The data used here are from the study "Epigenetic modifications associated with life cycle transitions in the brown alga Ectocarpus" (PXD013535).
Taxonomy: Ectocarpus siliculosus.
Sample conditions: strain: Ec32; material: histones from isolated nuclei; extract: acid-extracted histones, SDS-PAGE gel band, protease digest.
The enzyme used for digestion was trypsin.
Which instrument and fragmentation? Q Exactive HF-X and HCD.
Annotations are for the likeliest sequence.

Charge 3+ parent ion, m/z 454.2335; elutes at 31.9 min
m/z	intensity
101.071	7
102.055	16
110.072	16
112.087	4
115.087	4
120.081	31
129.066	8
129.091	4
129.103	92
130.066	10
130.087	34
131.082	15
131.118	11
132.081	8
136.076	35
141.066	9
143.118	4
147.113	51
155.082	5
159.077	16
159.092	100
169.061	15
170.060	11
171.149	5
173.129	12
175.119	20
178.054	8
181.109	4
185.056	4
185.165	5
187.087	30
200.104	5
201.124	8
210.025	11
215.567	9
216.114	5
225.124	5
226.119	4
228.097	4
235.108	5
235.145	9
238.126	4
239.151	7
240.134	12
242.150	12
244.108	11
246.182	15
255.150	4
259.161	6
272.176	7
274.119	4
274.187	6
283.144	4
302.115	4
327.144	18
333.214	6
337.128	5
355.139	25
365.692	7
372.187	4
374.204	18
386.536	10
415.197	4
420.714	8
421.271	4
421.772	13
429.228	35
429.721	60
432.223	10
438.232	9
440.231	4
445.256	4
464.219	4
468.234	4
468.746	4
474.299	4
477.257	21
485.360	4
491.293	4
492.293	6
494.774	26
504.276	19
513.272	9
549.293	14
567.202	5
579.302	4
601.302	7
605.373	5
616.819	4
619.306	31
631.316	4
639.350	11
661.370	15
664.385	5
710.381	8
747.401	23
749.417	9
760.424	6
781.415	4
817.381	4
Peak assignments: y1 +K at 147.11; y2 +V at 246.18; y3 +S at 333.21; y5 +GN at 504.28; y6 +D at 619.31; y7 +K at 747.40; y7^2+ at 374.20; y8^2+ +Q at 438.23; y9^2+ +L at 494.77; y1-H2O at 129.10; y1-NH3 at 130.09; y7-NH3^2+ at 365.69; y8-H2O^2+ at 429.23; y8-NH3^2+ at 429.72; y10-NH3^2+ at 579.30; b2-H2O at 169.06; b3-H2O at 355.14; a1 at 102.06; a2 at 159.08; internal GW-CO at 216.11; internal LQ at 242.15; internal GW at 244.11; internal QKD at 372.19; internal KDGN at 415.20; Q immonium at 101.07; W immonium at 159.09
Peptide call: EGWLQKDGNSVK
ID confidence: confident, 99%
Other possibilities: nothing close
Precursor error: +0.3 ppm
Share of listed intensity explained: 51%
Backbone bonds with an ion: 8 of 11
From protein: Uncharacterized protein (Esi_0148_0063, D8LFF2)
Location: 187-198
Taxon: Ectocarpus siliculosus
Neutral mass: 1359.679 Da